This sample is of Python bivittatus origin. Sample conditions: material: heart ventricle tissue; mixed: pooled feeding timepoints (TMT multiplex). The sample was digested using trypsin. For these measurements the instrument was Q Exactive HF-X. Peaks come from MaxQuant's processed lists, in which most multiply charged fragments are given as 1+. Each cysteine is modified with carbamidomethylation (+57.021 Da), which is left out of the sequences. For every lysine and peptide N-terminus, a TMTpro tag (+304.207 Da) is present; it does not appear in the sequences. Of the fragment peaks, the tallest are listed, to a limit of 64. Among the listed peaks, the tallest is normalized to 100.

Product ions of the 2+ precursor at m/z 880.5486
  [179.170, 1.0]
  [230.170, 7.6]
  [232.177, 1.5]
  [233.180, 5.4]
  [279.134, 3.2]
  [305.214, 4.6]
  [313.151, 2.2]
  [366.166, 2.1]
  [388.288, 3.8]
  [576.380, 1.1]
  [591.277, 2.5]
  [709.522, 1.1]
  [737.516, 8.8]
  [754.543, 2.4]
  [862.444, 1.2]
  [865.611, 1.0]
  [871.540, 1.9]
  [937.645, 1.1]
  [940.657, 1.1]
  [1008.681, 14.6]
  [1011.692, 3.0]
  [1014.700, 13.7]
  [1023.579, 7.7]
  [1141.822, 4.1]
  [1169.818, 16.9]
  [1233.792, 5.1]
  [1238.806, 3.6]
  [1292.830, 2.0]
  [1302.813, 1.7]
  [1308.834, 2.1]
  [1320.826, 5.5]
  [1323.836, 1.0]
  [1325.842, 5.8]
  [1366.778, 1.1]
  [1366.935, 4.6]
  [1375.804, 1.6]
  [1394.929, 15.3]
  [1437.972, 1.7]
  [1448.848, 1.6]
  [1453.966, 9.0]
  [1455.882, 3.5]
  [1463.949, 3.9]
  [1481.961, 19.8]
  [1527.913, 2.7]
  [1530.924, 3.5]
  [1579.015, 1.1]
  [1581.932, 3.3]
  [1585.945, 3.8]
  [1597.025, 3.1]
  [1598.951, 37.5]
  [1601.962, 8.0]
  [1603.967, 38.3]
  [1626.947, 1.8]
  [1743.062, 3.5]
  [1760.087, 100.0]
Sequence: KKPQSPY
P(correct): 95%
Alternative assignments: none
Modifications: only the fixed ones
Molecular formula: C63[13C]21H137N13[15N]6O20
Calculated monoisotopic mass: 1759.0814 Da
Precursor error: +0.7 ppm
Explained intensity: 51%
Bond coverage: 5 of 6
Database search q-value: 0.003
Source protein: Alpha-2-macroglobulin (LOC103057914, A0A9F5J5F3)
Organism: Python bivittatus
Termini: one end was not made by the enzyme
Order not fixed by the main ion series: P3-Q4
What each peak is: 1760.087 -> prec | 1481.961 -> b5 | 1169.818 -> b2 | 1394.929 -> b4 | 1453.966 -> a5 | 737.516 -> b1 | 1023.579 -> y6 | 1366.935 -> a4 | 305.214 -> tag ion | 1141.822 -> a2 | 1463.949 -> b5-H2O | 279.134 -> y2 | 591.277 -> y5 | 313.151 -> internal PQS | 366.166 -> y3 | 871.540 -> prec-H2O++ | 709.522 -> a1 | 1579.015 -> b6